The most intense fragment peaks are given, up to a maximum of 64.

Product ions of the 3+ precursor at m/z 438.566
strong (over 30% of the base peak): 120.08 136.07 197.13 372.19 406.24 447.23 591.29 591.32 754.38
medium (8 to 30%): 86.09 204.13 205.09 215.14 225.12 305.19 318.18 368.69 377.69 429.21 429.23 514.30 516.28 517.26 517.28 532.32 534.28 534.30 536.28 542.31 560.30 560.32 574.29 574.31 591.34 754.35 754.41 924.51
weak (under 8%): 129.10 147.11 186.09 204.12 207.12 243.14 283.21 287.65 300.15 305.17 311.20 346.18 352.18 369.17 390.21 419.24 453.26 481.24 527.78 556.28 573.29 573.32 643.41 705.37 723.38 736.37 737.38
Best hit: EIFGLYGQTTGK
ID confidence: 99%
Mods: none | Molecular formula: C60H92N14O19 | Theoretical neutral mass: 1312.6663 Da | Matched intensity: 68% | Cleavages seen: 10 of 11 | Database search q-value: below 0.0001 | Measured neutral mass: 1312.676 Da | Residues whose order the peaks leave open: E1-I2
Fragment matches:
| m/z | ion |
|---|---|
| 147.11 | y1 |
| 204.13 | y2 |
| 305.19 | y3 |
| 406.24 | y4 |
| 534.28 | y5 |
| 591.32 | y6 |
| 754.38 | y7 |
| 377.69 | y7 2+ |
| 924.51 | y9 |
| 536.28 | y10 2+ |
| 243.14 | b2 |
| 390.21 | b3 |
| 447.23 | b4 |
| 560.30 | b5 |
| 723.38 | b6 |
| 516.28 | y5-H2O |
| 517.26 | y5-NH3 |
| 573.29 | y6-H2O |
| 574.29 | y6-NH3 |
| 287.65 | y6-NH3 2+ |
| 736.37 | y7-H2O |
| 368.69 | y7-H2O 2+ |
| 225.12 | b2-H2O |
| 372.19 | b3-H2O |
| 429.21 | b4-H2O |
| 542.31 | b5-H2O |
| 705.37 | b6-H2O |
| 215.14 | a2 |
| 532.32 | a5 |
| 186.09 | int(GQ) |
| 318.18 | int(IFG) |
| 86.09 | immonium L/I |
| 120.08 | immonium F |
| 136.07 | immonium Y |

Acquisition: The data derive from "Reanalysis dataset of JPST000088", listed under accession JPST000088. The sample was taken from Homo sapiens. Enzymatic digestion was performed using trypsin. The spectra were recorded on TripleTOF 5600.